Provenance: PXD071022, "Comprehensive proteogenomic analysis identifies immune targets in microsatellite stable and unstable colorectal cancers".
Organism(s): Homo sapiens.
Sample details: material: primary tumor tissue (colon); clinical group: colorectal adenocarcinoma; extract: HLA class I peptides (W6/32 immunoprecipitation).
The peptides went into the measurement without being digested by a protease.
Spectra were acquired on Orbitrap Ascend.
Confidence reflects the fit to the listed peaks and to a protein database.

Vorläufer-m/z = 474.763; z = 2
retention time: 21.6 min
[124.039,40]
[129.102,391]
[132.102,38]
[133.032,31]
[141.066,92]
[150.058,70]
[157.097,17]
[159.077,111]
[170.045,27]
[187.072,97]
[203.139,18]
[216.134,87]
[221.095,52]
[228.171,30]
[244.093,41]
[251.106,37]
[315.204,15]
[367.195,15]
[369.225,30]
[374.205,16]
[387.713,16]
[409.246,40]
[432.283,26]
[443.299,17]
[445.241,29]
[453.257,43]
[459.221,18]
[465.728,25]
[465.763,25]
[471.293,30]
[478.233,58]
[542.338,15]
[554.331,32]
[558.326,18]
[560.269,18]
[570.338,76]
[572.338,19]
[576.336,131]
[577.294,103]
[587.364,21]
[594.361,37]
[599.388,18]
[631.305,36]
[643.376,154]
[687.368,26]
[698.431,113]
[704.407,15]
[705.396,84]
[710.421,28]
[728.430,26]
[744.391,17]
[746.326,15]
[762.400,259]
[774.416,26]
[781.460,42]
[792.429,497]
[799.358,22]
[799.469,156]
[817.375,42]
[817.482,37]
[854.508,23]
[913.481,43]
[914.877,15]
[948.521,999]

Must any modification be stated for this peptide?
None.

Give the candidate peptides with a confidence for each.
  GVSKVKEAM 99%

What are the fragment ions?
y1 150.058
y2 221.095
y4 478.233
y6 705.396
y7 792.429
b2 157.097
b5 471.293
b6 599.388
b7 728.430
b8 799.469
y7-H2O 774.416
y7-H2O++ 387.713
b7-H2O 710.421
b8-H2O 781.460
a2 129.102
a3 216.134
a5 443.299
precursor-H2O++ 465.763
precursor 948.521
internal VSK 315.204

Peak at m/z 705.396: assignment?
Ion y6 is the peak at m/z 705.396: the last 6 residues (KVKEAM), charge 1+.

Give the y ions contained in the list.
y1, y2, y4, y6 and y7.

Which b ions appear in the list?
b2, b5, b6, b7 and b8.